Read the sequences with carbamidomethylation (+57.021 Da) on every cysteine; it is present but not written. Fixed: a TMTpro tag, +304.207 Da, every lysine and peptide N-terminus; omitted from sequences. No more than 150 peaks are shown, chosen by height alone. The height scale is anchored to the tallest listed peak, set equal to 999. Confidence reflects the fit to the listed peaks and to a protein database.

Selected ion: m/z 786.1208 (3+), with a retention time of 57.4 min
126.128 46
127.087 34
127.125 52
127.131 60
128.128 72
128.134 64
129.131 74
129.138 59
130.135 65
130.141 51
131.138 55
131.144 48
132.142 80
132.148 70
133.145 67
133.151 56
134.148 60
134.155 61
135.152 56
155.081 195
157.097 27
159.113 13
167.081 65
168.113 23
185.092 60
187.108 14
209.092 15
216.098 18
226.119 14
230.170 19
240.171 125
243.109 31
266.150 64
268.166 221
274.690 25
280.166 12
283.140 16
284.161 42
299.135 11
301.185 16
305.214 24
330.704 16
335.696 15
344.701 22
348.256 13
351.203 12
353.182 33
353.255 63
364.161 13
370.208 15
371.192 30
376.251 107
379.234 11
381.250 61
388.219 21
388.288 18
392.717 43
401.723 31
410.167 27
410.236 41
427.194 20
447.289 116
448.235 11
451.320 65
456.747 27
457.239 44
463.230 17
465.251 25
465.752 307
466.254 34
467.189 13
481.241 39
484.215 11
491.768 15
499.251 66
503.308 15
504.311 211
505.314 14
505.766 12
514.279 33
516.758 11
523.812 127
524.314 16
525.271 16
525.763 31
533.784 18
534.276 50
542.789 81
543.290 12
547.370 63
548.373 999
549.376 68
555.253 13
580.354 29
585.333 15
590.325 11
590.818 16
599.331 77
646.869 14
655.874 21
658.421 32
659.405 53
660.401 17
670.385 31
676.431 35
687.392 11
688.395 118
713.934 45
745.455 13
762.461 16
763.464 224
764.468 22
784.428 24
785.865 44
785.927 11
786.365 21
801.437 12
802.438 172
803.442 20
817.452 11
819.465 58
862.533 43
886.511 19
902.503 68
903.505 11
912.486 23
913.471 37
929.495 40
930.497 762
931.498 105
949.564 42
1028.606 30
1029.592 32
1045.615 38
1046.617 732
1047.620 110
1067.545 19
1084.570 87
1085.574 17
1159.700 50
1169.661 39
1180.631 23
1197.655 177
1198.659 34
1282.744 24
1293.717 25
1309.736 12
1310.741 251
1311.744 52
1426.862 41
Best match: AAGPSNQPGLLPSVSQPK
Match confidence: high
Modifications: only the fixed ones
Molecular formula: C92[13C]14H176N24[15N]4O31
Protein match: AP2-associated protein kinase 1 (Aak1, Q3UHJ0)
Residues: 402-419
Taxon: Mus musculus
Order not fixed by the main ion series: P4-S5, P8-G9
Assignments: 451.320: y(1), 548.373: y(2), 274.690: y(2) 2+, 676.431: y(3), 763.464: y(4), 862.533: y(5), 949.564: y(6), 1046.617: y(7), 523.812: y(7) 2+, 1159.700: y(8), 580.354: y(8) 2+, 1426.862: y(11), 713.934: y(11) 2+, 376.251: b(1), 447.289: b(2), 504.311: b(3), 688.395: b(5), 802.438: b(6), 930.497: b(7), 1084.570: b(9), 1197.655: b(10), 1310.741: b(11), 658.421: y(3)-H2O, 659.405: y(3)-NH3, 745.455: y(4)-H2O, 1028.606: y(7)-H2O, 1029.592: y(7)-NH3, 670.385: b(5)-H2O, 784.428: b(6)-H2O, 912.486: b(7)-H2O, 913.471: b(7)-NH3, 1067.545: b(9)-NH3, 1180.631: b(10)-NH3, 1293.717: b(11)-NH3, 348.256: a(1), 660.401: a(5), 902.503: a(7), 1169.661: a(10), 1282.744: a(11), 127.087: internal GP-CO, 155.081: internal GP, 157.097: internal PS-CO, 159.113: internal SV-CO, 167.081: internal PS-H2O, 185.092: internal PS, 187.108: internal SV, 216.098: internal SQ, 226.119: internal QP, 243.109: internal NQ, 266.150: internal PSV-H2O, 268.166: internal PGL, 283.140: internal QPG, 284.161: internal PSV, 299.135: internal PSN, 371.192: internal PSVS, 381.250: internal PGLL, 427.194: internal PSNQ, 499.251: internal PSVSQ, 305.214: whole tag, 126.128: reporter, 127.125: reporter, 127.131: reporter, 128.128: reporter, 128.134: reporter, 129.131: reporter, 129.138: reporter, 130.135: reporter, 130.141: reporter, 131.138: reporter, 131.144: reporter, 132.142: reporter, 132.148: reporter, 133.145: reporter, 133.151: reporter, 134.148: reporter, 134.155: reporter, 135.152: reporter, 505.314: b(3) iso1, 524.314: y(7) 2+ iso1, 549.376: y(2) iso1, 764.468: y(4) iso1, 803.442: b(6) iso1, 903.505: a(7) iso1, 931.498: b(7) iso1, 1047.620: y(7) iso1, 1085.574: b(9) iso1, 1198.659: b(10) iso1, 1311.744: b(11) iso1

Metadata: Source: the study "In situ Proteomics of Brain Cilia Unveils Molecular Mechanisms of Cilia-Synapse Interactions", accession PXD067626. The origin of the sample is Mus musculus. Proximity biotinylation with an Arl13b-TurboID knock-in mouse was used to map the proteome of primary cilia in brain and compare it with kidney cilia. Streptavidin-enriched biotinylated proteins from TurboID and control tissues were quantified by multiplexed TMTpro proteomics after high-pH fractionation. Conditions of this sample: extract: streptavidin-enriched biotinylated proteins; fraction: fraction 9. Peptides were produced with trypsin as the protease. Fragmentation = HCD.